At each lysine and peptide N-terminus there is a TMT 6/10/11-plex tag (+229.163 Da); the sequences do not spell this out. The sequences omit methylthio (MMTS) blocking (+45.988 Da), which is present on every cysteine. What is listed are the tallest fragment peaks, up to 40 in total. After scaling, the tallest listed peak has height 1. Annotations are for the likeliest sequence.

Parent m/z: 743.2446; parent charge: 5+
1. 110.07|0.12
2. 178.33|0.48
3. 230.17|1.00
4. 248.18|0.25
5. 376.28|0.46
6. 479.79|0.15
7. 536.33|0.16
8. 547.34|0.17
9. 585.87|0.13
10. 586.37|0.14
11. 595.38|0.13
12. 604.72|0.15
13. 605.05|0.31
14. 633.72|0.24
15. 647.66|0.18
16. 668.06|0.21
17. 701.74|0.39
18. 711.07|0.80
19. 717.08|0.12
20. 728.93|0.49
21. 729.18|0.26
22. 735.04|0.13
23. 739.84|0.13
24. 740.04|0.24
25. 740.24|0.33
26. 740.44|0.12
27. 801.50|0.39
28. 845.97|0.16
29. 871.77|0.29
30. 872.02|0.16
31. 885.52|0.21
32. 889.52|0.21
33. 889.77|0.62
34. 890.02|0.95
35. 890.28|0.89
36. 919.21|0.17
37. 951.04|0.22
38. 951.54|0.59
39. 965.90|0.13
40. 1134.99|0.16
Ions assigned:
376.28 → y1
801.50 → y5
845.97 → y12 2+
951.04 → y14 2+
479.79 → b5 2+
536.33 → b6 2+
585.87 → b7 2+
604.72 → b11 3+
739.84 → prec-NH3 5+
230.17 → intact tag
586.37 → b7 2+ isotope
605.05 → b11 3+ isotope
740.04 → prec-NH3 5+ isotope
740.24 → prec-NH3 5+ 2nd isotope
740.44 → prec-NH3 5+ 3rd isotope
Possible sequences:
1) AENGKLVINGKPITIFQERDPTNIK (90%)
Mods: only the fixed ones
Elemental formula: C156[13C]16H287N39[15N]4O46
Calculated mass: 3711.1859 Da
Precursor mass error: +0.2 ppm
Explained intensity: 33%
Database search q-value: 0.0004
Stretches of unproven order: A1-K5, I8-K11, P12-I13, T14-D20, P21-I24

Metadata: The sample analysed here came from Mus musculus. Tissue proteins extracted, trypsin digested, TMT 10-plex labeled and pooled; acetyl-lysine immunoaffinity enrichment, then TiO2 phosphopeptide enrichment of flow-through; 2D nanoLC-MS/MS on Dionex UltiMate 3000 with Orbitrap Fusion Lumos, MS2 quantification. Conditions of this sample: strain: C57BL/6J; material: quadriceps muscle; extract: TiO2 phosphopeptide enrichment (acetyl-lysine flow-through); sex: male; mixed groups: young, aged, aged + Corylin, pooled reference. Proteins were cut into peptides with trypsin. MS instrument: Orbitrap Fusion Lumos.